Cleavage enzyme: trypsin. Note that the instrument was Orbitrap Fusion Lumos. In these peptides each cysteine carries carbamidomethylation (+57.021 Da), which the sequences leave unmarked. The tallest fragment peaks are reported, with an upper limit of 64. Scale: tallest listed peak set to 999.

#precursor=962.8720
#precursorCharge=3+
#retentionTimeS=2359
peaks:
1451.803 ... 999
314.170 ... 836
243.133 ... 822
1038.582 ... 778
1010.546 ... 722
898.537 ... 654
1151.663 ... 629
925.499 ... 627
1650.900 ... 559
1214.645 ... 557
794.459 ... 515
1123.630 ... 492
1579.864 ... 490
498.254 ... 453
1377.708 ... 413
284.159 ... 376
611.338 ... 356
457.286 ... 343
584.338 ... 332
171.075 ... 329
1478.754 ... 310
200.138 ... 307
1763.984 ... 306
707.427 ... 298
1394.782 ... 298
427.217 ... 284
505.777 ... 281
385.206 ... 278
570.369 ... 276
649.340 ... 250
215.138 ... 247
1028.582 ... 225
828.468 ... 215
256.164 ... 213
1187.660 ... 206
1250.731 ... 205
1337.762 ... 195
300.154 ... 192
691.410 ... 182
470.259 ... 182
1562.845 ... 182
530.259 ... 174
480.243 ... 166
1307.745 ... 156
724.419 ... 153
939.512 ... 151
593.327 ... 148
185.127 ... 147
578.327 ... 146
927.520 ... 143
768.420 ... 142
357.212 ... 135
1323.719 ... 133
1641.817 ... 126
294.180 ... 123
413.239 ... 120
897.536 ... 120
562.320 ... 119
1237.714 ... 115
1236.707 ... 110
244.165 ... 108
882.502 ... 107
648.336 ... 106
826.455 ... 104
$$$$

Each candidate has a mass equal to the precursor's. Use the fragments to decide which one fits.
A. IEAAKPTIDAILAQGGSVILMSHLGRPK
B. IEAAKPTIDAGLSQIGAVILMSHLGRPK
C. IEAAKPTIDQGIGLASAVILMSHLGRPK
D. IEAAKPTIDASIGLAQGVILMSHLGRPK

A, namely IEAAKPTIDAILAQGGSVILMSHLGRPK. A count of matched b and y ions gives 28 for A, 17 for B, 15 for C and 20 for D.

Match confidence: very high, 99%
Identified fragments: 1451.80 (y14), 314.17 (b3), 243.13 (b2), 1038.58 (y9), 1010.55 (b10), 1151.66 (y10), 925.50 (y8), 1650.90 (y16), 794.46 (y7), 1123.63 (b11), 1579.86 (y15), 498.25 (int(PTIDA)), 611.34 (int(PTIDAI)), 457.29 (y4), 200.14 (int(AK)), 1763.98 (y17), 707.43 (y6), 1394.78 (y13), 427.22 (int(PTID)), 505.78 (b10^2), 385.21 (b4), 570.37 (y5), 215.14 (a2), 1187.66 (y23^2), 1250.73 (y11), 1337.76 (y12), 300.15 (int(IDA)), 470.26 (b9^2), 1562.85 (y15-NH3), 1307.75 (b13), 939.51 (b9), 593.33 (b6-NH3), 185.13 (int(AI)), 357.21 (a4), 413.24 (int(IDAI)), 562.32 (b11^2), 1237.71 (b12 isotope), 1236.71 (b12), 244.17 (y2), 882.50 (y17^2)